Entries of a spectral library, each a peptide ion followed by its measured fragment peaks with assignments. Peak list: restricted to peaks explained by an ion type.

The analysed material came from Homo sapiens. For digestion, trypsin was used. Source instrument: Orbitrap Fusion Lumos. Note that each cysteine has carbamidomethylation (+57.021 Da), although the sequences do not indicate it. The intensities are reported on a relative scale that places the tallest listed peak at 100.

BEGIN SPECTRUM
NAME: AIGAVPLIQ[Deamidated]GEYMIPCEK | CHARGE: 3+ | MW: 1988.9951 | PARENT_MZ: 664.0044
m/z  abundance  Annotation
157.133  29  a2
183.148  13  int PL-28
185.128  7  b2
197.128  2  int VP
211.143  13  int PL
228.134  3  int GAV
242.149  10  b3
258.089  8  int PC
258.144  4  y2-18
267.119  3  y4^2+
268.167  3  int AVP
276.155  4  y2
285.193  4  a4
295.111  3  int YM
300.154  2  int IQ[Deamidated]G
313.187  11  b4
316.113  4  int Q[Deamidated]GE
324.227  7  int PLI
350.134  3  int GEY
384.259  4  a5
387.133  8  int PCE
412.254  11  b5
436.184  8  y3
453.271  9  int PLIQ[Deamidated]
500.219  3  int IPCE
509.305  3  b6
510.290  3  int PLIQ[Deamidated]G
515.229  4  y4-18
533.238  100  y4
622.391  8  b7
639.333  7  int PLIQ[Deamidated]GE
646.319  17  y5
735.475  3  b8
777.359  13  y6
789.879  6  y13^2+
940.425  10  y7
1050.581  4  b11
1126.493  11  y9
1213.632  3  b12
1368.615  4  y11
END SPECTRUM
ID confidence: 99%